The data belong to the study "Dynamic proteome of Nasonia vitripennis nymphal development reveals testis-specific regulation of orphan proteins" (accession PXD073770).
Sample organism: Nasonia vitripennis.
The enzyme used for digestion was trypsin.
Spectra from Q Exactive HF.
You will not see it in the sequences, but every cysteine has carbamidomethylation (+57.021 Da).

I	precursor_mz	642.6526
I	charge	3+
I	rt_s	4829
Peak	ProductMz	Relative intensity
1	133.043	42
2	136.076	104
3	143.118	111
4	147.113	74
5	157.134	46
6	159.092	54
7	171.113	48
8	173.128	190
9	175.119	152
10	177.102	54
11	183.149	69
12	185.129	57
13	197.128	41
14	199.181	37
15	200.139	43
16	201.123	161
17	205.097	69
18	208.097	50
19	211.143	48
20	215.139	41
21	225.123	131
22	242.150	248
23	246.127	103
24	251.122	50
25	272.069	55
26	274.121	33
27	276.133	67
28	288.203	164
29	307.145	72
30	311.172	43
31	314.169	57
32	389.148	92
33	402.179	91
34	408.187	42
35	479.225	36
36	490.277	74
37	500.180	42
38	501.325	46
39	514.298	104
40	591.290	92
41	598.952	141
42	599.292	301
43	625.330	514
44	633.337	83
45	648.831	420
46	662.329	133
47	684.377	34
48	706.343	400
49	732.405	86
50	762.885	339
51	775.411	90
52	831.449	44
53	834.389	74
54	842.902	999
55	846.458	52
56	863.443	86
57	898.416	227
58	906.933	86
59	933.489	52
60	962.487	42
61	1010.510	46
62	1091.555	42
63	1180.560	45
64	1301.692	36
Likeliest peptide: IQCIDVSMMFAEAVRR
Estimated confidence: secure
Modified residues: only the fixed ones | Share of listed intensity explained: 55% | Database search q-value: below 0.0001 | Neutral mass: 1924.936 Da
Peaks accounted for: 842.902 is y14++ | 648.831 is y11++ | 706.343 is y12++ | 762.885 is y13++ | 599.292 is y10++ | 242.150 is b2 | 898.416 is y15-NH3++ | 175.119 is y1 | 225.123 is b2-NH3 | 143.118 is internal AV-CO | 246.127 is internal CI-CO | 389.148 is internal CID | 402.179 is b3 | 906.933 is y15++ | 834.389 is y14-NH3++ | 171.113 is internal AV | 501.325 is y4 | 1180.560 is y10-NH3 | 831.449 is y7-NH3 | 962.487 is y8-NH3 | 133.043 is imm(C(cam)) | 684.377 is y6-NH3 | 274.121 is internal CI
Probably co-isolated: GFAFMVFQNPK, charge 2, m/z 643.32; its peaks: 147.113 is y1 | 205.097 is b2 | 276.133 is b3 | 633.337 is y5 | 732.405 is y6 | 863.443 is y7 | 1010.510 is y8